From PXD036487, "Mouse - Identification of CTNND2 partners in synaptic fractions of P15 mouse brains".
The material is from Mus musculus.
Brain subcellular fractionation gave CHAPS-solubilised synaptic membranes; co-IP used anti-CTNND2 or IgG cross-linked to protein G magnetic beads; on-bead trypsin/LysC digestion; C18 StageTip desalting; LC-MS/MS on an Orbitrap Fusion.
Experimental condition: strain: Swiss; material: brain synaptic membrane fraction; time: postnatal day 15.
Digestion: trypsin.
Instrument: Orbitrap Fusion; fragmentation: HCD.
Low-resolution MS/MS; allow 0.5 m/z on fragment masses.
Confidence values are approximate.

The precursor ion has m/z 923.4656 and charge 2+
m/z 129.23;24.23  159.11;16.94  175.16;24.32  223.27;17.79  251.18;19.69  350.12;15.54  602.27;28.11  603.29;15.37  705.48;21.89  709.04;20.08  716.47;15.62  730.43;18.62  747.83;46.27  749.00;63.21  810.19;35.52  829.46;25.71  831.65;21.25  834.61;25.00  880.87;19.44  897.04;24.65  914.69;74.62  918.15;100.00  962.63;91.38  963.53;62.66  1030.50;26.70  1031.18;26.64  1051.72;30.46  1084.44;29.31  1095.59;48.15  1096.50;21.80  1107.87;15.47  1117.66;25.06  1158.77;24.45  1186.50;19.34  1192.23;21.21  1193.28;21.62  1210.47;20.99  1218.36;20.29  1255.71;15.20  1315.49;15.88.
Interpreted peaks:
immonium W: 159.11
y(1): 175.16
b(2): 350.12
y(6): 602.27
y(13)++: 705.48
y(7): 730.43
y(14)++: 749.00
y(8): 829.46
prec-H2O++: 914.69
y(10): 1095.59
y(10) isotope: 1096.50
Candidate peptides:
#1 YWSSNIHEVQGAVLSR [0.90]
Modified residues: none; Monoisotopic mass: 1844.9169 Da; Intensity explained: 30%; Backbone bonds with an ion: 7 of 15; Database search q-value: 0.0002; Protein: Oxysterol-binding protein (Osbpl7, A2A716); Order not shown by the fragments: Y1-W2, S4-I6, H7-E8, G11-S15